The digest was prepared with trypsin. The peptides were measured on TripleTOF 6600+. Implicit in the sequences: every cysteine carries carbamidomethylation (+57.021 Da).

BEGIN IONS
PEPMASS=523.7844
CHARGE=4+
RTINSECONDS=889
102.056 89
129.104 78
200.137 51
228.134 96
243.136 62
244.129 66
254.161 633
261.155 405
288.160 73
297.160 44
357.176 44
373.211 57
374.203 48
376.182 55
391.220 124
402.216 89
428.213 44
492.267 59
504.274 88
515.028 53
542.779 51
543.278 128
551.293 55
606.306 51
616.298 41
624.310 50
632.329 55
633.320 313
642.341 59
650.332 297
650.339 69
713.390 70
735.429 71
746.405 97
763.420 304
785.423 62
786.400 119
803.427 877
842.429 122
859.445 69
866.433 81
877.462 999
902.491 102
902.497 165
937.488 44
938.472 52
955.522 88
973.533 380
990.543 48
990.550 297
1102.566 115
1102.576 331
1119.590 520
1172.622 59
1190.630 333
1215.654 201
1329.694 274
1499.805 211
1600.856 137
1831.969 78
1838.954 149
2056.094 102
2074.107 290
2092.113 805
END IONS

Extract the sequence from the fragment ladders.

The 4+ precursor at m/z 523.7844 corresponds to a neutral mass of 2091.108 Da.

y ions: C-terminus first, starting mass water plus a proton (19.018):
y2 261.155: +242.137 = a mass that would fit E + L/I, or K + N
y3 376.182: +115.027 = D
y4 504.274: +128.092 = K
y5 633.320: +129.046 = E
y6 746.405: +113.085 = L/I
y7 803.427: +57.022 = G
y8 902.497: +99.070 = V
y9 973.533: +71.036 = A
y10 1102.576: +129.043 = E
y11 1215.654: +113.078 = L/I
y12 1329.694: +114.040 = N
y14 1499.805: +170.111 = a mass that would fit A + V, or G + L/I
y15 1600.856: +101.051 = T
y17 1838.954: +238.098 = a mass that would fit H + T
Between the last y ion and the whole peptide (MH+): 253.16 = a mass that would fit P + R

The b-ion series, read from the N-terminus, with a start of 1.007 (one proton):
b2 254.161: +253.154 = a mass that would fit P + R
b3 391.220: +137.059 = H
b4 492.267: +101.047 = T
b6 650.339: +158.072 = a mass that would fit A + S, or G + T
b7 763.420: +113.081 = L/I
b8 877.462: +114.042 = N
b9 990.550: +113.088 = L/I
b10 1119.590: +129.040 = E
b11 1190.630: +71.040 = A
b 1831.969: +641.339 = a stretch of undetermined residues
From the end of the b ladder to the whole peptide (MH+, less water): 242.14 = a mass that would fit E + L/I, or K + N

From b 650.339, y 1499.805 and the neutral mass: 57.02 = G

The steps fix [gap 253.154]HTTGLNLEAVGLEKD[gap 242.137], where a mass stands for residues that they leave open. Mass does not tell L from I, so L stands for either.

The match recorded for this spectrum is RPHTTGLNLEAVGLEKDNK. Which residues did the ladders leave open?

253.154 = RP (calculated 253.154)
242.137 = NK (calculated 242.138)
The whole peptide comes to 2091.107 Da, against 2091.108 measured.

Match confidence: confident
Fragment ions:
immonium E: 102.056
y(1)-H2O: 129.104
internal LN-CO: 200.137
internal LN: 228.134
internal LE: 243.136
y(2)-NH3: 244.129
b(2): 254.161
y(2): 261.155
b(5)-H2O++: 288.160
b(5)++: 297.160
internal NLE: 357.176
b(3)-H2O: 373.211
y(3): 376.182
b(3): 391.220
y(7)++: 402.216
internal NLEA: 428.213
b(4): 492.267
y(4): 504.274
y(10)-H2O++: 542.779
y(10)-NH3++: 543.278
b(10)-H2O++: 551.293
y(5)-NH3: 616.298
b(6)-H2O: 632.329
y(5): 633.320
b(6): 650.339
y(13)-NH3++: 713.390
a(7): 735.429
y(6): 746.405
b(7): 763.420
y(7)-H2O: 785.423
y(7)-NH3: 786.400
y(7): 803.427
b(8)-H2O: 859.445
b(8): 877.462
y(8): 902.497
y(9)-H2O: 955.522
y(9): 973.533
b(9): 990.550
b(10)-NH3: 1102.566
y(10): 1102.576
b(10): 1119.590
b(11)-H2O: 1172.622
b(11): 1190.630
y(11): 1215.654
y(12): 1329.694
y(14): 1499.805
y(15): 1600.856
b(17): 1831.969
y(17): 1838.954
parent: 2092.113